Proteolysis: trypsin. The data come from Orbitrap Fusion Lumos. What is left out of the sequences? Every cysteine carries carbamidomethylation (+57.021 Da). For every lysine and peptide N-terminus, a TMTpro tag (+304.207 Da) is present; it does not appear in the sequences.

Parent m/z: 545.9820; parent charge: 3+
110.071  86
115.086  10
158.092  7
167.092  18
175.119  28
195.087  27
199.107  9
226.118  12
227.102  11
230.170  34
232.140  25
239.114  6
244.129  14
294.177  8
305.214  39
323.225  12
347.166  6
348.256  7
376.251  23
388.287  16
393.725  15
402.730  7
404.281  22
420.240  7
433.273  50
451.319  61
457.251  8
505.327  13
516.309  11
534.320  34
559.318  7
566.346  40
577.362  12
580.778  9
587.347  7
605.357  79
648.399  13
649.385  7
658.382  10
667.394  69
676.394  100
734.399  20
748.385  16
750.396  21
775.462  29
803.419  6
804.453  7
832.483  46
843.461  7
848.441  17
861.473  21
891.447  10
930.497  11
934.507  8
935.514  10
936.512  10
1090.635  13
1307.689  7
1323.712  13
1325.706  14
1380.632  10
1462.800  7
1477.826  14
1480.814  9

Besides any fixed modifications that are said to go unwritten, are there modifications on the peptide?
No.

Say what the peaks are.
[(451.319, "y1 +K"), (566.346, "y2 +D"), (667.394, "y3 +T"), (804.453, "y4 +H"), (402.730, "y4(2+)"), (861.473, "y5 +G"), (376.251, "b1 +A"), (433.273, "b2 +G"), (534.320, "b3 +T"), (605.357, "b4 +A"), (676.394, "b5 +A"), (775.462, "b6 +V"), (832.483, "b7 +G"), (649.385, "y3-H2O"), (393.725, "y4-H2O(2+)"), (843.461, "y5-H2O"), (516.309, "b3-H2O"), (587.347, "b4-H2O"), (658.382, "b5-H2O"), (348.256, "a1"), (577.362, "a4"), (648.399, "a5"), (167.092, "int GH-CO"), (195.087, "int GH"), (226.118, "int TAA-H2O"), (239.114, "int HT"), (244.129, "int TAA"), (110.071, "imm(H)"), (305.214, "cleaved tag")]

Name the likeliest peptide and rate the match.
AGTAAVGHTDK [99%]